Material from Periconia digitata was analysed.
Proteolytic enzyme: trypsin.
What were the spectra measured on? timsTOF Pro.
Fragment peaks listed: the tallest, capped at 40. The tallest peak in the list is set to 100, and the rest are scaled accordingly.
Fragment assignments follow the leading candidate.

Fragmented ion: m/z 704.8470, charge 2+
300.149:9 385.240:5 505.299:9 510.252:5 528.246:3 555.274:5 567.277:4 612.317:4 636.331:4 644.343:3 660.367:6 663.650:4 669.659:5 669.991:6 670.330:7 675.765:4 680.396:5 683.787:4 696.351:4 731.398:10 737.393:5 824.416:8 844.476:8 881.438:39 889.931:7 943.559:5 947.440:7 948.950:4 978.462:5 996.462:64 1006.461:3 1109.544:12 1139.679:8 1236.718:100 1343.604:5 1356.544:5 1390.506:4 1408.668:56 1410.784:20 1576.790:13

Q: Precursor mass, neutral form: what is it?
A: The value is 1407.679 Da, the product of (m/z − 1.00728) and 2.

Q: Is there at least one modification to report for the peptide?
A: No, nothing to report.

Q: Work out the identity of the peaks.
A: y5 at 505.299, y6 +M at 636.331, y7 +T at 737.393, y8 +S at 824.416, y9 +G at 881.438, y10 +D at 996.462, y11 +I at 1109.544, y11++ at 555.274, y10-H2O at 978.462, b5-H2O at 510.252, b6-H2O at 567.277, precursor-NH3++ at 696.351

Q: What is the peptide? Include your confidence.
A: EGLIDGSTMTVTGK - 99%

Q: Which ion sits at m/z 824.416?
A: m/z 824.416 = y8; the last 8 residues (STMTVTGK), charge 1+.

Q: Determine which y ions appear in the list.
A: y5, y6, y7, y8, y9, y10 and y11.